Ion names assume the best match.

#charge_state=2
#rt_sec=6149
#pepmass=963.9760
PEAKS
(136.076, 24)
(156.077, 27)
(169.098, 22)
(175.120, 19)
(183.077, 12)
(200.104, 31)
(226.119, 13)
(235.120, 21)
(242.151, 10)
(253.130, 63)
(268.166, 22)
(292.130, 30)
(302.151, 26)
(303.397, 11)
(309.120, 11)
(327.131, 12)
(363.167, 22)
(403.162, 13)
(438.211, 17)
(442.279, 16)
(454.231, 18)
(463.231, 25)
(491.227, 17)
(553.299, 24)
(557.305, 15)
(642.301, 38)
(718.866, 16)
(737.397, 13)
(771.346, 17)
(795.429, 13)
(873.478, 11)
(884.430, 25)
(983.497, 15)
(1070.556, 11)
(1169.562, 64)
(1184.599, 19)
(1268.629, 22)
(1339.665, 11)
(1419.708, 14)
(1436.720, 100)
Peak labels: 156.077 y1 +H | 253.130 y2 +P | 438.211 y4 +AN | 642.301 y6 +GF | 771.346 y7 +E | 884.430 y8 +L | 983.497 y9 +V | 1169.562 y11 +GE | 1268.629 y12 +V | 1339.665 y13 +A | 1436.720 y14 +P | 718.866 y14++ | 200.104 b2 +AQ | 491.227 b5 +SGF | 235.120 y2-H2O | 183.077 b2-NH3 | 327.131 b4-NH3 | 463.231 a5 | 169.098 int PA | 268.166 int PAV | 292.130 int SGF | 302.151 int GFP | 454.231 int PAVGE | 553.299 int PAVGEV
Hits:
#1 AQSGFPAVGEVLEGFANPH [99%]
Mods: none | Chemical formula: C87H127N23O27 | Precursor mass error: +5.3 ppm | Intensity explained: 74% | Backbone bonds with an ion: 12 of 18 | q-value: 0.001 | Protein match: Fructose-1,6-bisphosphate aldolase/phosphatase (fbp, A0A2L1C9W3) | Termini: one end was not made by the enzyme | Order not shown by the fragments: A1-Q2, S3-F5, G9-E10, G14-F15, A16-N17

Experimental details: Organism(s): Methanococcus maripaludis. The sample: strain: JJ (DSM 2067); genome: CP026606; material: cells; medium: McSe medium. Peptides were generated by digestion with trypsin. Spectra were acquired by HCD fragmentation; the instrument was Q Exactive.